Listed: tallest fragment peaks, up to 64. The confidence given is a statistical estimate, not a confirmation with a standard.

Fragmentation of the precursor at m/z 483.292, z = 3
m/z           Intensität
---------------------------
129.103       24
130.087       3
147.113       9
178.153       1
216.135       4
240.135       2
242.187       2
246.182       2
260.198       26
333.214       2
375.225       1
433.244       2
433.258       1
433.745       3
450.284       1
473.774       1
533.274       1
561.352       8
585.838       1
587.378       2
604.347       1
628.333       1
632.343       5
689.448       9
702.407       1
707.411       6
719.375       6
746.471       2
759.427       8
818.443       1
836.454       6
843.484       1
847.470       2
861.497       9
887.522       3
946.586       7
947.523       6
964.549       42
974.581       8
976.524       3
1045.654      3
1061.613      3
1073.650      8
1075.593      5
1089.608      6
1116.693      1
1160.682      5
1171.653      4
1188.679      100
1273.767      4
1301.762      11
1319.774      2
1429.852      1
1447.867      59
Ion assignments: y1 +K 147.113, y2 +I 260.198, y3 +D 375.225, y5 +IV 587.378, y6 +D 702.407, y7 +G 759.427, y8 +K 887.522, b3 +RIY 433.258, b4 +K 561.352, b5 +K 689.448, b6 +G 746.471, b7 +D 861.497, b8 +I 974.581, b9 +V 1073.650, b10 +D 1188.679, b11 +I 1301.762, y1-H2O 129.103, y1-NH3 130.087, y2-H2O 242.187, b7-H2O 843.484, b10-NH3 1171.653, b10-H2O 2+ 585.838, a8 946.586, a9 1045.654, a10 1160.682, a11 1273.767, parent 1447.867
Likeliest peptide: RIYKKGDIVDIK [0.99]
Formula: C66H114N18O18; Share of listed intensity explained: 73%; Cleavages seen: 9 of 11; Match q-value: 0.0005; Protein: Large ribosomal subunit protein eL21 (RPL21, P46778); Position in protein: 32-43; Species: Homo sapiens
Likely interfering peptide: KEFGAVSKV/2 at m/z 482.78, with y2 246.182, y3 333.214, b5 533.274, b6 632.343, y7 707.411, b7 719.375, y8 836.454, b8 847.470

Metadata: organism=Homo sapiens. Protease treatment was omitted before the peptides were measured. Instrument | Q Exactive HF.